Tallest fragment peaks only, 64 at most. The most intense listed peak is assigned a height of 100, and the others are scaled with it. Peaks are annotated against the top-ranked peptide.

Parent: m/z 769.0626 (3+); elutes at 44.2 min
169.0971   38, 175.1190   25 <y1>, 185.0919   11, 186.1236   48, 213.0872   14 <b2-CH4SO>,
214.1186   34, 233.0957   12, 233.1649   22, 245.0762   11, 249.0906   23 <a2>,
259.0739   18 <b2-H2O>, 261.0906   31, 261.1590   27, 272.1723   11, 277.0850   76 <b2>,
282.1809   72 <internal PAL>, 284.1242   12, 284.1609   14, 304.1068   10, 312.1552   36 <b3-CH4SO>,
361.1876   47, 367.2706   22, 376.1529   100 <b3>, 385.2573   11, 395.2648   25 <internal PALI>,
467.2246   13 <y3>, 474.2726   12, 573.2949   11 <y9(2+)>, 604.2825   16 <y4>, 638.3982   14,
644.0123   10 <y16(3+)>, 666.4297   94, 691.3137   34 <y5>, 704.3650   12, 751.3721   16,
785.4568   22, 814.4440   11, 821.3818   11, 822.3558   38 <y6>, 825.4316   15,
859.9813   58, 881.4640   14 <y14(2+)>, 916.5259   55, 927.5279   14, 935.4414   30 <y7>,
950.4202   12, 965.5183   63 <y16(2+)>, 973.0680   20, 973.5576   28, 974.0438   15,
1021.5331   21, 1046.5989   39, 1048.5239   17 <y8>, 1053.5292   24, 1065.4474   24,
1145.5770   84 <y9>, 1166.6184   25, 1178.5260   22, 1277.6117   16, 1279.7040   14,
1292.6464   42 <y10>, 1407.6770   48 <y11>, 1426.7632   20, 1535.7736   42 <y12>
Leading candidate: M[Oxidation]EVPALIKDFPLLMSHYER (confidence 0.99)
Modified residues: oxidation on M1 | Molecular formula: C105H165N25O29S2 | Error: +0.6 ppm | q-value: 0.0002 | Observed mass: 2304.166 Da | Stretches of unproven order: M1-E2, P4-A5, Y17-E18

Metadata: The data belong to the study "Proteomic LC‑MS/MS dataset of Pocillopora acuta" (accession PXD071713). Source organism: Pocillopora acuta. Enzyme: trypsin. Mass spectrometer Q Exactive HF, fragmentation HCD.